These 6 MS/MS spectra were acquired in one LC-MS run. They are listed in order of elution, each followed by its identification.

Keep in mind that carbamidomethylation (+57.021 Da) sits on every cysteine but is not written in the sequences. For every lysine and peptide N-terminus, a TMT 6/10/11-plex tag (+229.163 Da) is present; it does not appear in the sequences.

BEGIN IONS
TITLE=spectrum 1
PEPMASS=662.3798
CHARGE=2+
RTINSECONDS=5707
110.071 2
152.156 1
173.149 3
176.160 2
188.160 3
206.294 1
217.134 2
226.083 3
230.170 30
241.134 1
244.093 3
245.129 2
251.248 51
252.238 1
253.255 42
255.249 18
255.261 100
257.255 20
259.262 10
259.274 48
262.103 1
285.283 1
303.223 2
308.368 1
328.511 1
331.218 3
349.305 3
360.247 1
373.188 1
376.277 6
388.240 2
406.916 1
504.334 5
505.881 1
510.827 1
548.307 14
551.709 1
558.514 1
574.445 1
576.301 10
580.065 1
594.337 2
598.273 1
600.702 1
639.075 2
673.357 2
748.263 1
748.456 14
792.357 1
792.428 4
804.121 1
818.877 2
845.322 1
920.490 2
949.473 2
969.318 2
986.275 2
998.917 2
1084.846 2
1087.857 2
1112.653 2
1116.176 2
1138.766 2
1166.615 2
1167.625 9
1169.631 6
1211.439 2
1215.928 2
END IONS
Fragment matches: {"230.170": "intact tag", "303.223": "a1", "331.218": "b1", "360.247": "a2", "376.277": "y1", "388.240": "b2", "504.334": "y2", "548.307": "a4", "576.301": "b4", "673.357": "b5", "748.456": "y4"}
What it could be:
* TGGMPFQK, fairly confident
Theoretical neutral mass: 1322.7422 Da | Mass error: +2.1 ppm | Neutral mass: 1322.745 Da

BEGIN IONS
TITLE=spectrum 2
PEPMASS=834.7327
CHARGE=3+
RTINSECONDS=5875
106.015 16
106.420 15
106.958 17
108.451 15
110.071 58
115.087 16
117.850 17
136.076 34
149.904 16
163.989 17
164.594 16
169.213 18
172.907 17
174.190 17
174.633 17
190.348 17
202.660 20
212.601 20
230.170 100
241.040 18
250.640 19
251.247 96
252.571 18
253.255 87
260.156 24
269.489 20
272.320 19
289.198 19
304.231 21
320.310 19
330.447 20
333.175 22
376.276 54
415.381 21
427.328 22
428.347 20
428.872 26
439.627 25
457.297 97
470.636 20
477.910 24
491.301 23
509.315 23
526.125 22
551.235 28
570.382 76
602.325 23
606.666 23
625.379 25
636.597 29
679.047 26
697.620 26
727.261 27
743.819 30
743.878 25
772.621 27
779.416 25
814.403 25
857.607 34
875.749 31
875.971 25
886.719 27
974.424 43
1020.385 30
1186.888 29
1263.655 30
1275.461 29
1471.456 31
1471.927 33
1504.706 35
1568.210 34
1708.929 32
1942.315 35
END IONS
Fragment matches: {"110.071": "immonium H", "136.076": "immonium Y", "230.170": "intact tag", "376.276": "y1", "457.297": "b2", "491.301": "y2", "570.382": "b3", "814.403": "y4", "974.424": "y5", "1263.655": "b10"}
What it could be:
* LNIPSSSGYDHQCCYDK, fairly confident
Theoretical neutral mass: 2501.1721 Da | Mass error: +1.7 ppm | Source protein: ATP-dependent RNA helicase DOB1 (MGAL_10B048401, A0A8B6BZH3) | Position in protein: 773-789 | Neutral mass: 2501.176 Da

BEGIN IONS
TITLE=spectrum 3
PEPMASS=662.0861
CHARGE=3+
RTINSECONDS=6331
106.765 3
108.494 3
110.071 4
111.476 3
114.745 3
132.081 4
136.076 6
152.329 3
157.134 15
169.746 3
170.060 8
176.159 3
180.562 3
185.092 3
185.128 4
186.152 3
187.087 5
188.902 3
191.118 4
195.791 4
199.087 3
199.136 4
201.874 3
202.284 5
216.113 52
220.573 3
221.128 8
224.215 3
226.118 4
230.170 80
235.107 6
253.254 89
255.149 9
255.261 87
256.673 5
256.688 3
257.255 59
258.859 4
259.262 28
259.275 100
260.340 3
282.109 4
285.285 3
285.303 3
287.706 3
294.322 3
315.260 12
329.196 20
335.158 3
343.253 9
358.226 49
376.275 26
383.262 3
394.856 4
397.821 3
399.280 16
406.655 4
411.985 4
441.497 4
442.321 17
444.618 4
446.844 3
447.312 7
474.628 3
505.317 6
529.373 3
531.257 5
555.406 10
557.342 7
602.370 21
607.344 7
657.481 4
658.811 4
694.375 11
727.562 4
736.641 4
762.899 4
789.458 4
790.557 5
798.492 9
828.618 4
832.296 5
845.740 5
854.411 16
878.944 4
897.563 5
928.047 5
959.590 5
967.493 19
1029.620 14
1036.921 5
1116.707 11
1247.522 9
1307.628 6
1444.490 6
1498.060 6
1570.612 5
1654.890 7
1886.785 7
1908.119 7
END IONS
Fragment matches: {"230.170": "intact tag", "315.260": "a1", "343.253": "b1", "376.275": "y1", "442.321": "b2", "505.317": "y2", "555.406": "b3", "602.370": "y3", "798.492": "b5", "897.563": "b6"}
What it could be:
* IVLQDVQKPEK, fairly confident
Theoretical neutral mass: 1983.2337 Da | Mass error: +1.4 ppm | Source protein: Ferritin (MGAL_10B059733, A0A8B6CCH6) | Position in protein: 78-88 | Neutral mass: 1983.236 Da

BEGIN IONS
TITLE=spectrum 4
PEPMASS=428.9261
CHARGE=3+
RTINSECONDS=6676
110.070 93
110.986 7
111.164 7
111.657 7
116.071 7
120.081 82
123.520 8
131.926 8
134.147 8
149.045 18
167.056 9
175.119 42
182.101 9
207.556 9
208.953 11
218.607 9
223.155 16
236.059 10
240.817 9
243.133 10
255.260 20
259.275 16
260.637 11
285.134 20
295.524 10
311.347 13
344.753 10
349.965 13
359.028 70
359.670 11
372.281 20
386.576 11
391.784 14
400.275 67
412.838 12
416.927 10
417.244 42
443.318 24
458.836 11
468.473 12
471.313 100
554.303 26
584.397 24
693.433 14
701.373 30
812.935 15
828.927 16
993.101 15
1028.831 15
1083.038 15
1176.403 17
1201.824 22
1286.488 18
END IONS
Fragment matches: {"110.070": "immonium H", "120.081": "immonium F", "175.119": "y1", "243.133": "internal LE", "285.134": "internal FH", "372.281": "a2", "400.275": "b2", "417.244": "y3", "443.318": "a3", "471.313": "b3", "554.303": "y4", "584.397": "b4", "701.373": "y5"}
What it could be:
* GIALFHLER, fairly confident
Theoretical neutral mass: 1283.7553 Da | Mass error: +0.9 ppm | Source protein: Suppressor of G2 allele of SKP1 (MGAL_10B030824, A0A8B6CGZ7) | Position in protein: 79-87 | Neutral mass: 1283.756 Da

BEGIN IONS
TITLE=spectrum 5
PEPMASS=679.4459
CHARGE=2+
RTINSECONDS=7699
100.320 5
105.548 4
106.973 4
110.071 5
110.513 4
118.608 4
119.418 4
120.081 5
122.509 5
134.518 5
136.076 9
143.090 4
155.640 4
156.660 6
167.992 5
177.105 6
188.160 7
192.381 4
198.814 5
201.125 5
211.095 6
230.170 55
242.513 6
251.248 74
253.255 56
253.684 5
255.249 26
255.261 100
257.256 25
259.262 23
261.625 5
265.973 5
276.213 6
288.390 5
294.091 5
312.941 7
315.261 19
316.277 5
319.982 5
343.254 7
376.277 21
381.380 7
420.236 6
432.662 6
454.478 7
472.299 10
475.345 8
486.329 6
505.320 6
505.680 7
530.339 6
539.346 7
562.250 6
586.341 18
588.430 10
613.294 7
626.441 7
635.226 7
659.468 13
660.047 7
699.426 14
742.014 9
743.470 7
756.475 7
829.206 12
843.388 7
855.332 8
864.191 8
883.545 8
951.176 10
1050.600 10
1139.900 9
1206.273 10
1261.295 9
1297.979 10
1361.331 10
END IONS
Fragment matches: {"230.170": "intact tag", "315.261": "a1", "343.254": "b1", "376.277": "y1", "472.299": "b2", "475.345": "y2", "586.341": "b3", "588.430": "y3", "659.468": "y4", "699.426": "b4", "883.545": "b6"}
What it could be:
* IENLALVK, fairly confident
Theoretical neutral mass: 1356.8746 Da | Mass error: +1.9 ppm | Neutral mass: 1356.877 Da

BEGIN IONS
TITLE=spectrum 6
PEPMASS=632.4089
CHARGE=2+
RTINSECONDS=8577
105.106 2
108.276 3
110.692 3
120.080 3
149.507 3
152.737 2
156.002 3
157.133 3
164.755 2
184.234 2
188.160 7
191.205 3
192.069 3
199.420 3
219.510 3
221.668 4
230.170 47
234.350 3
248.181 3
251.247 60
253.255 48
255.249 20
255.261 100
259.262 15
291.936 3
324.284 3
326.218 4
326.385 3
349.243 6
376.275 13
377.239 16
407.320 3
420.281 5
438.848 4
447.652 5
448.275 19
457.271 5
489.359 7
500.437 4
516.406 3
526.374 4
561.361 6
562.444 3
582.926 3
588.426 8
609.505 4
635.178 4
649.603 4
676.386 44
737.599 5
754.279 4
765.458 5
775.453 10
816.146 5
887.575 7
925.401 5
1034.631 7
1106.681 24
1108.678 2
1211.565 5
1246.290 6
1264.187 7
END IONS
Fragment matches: {"120.080": "immonium F", "230.170": "intact tag", "349.243": "a1", "376.275": "y1", "377.239": "b1", "420.281": "a2", "448.275": "b2", "489.359": "y2", "561.361": "b3", "588.426": "y3", "676.386": "b4", "775.453": "b5", "887.575": "y6"}
What it could be:
* FAIDVLK, confident
Theoretical neutral mass: 1262.8004 Da | Mass error: +2.2 ppm | Source protein: Nucleolin (MGAL_10B010794, A0A8B6CDF0) | Position in protein: 130-136 | Neutral mass: 1262.803 Da

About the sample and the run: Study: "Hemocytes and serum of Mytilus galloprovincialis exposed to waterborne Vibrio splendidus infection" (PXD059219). In terms of species, the sample is from Mytilus galloprovincialis. The digesting enzyme was trypsin. For these measurements the instrument was LTQ Orbitrap Elite.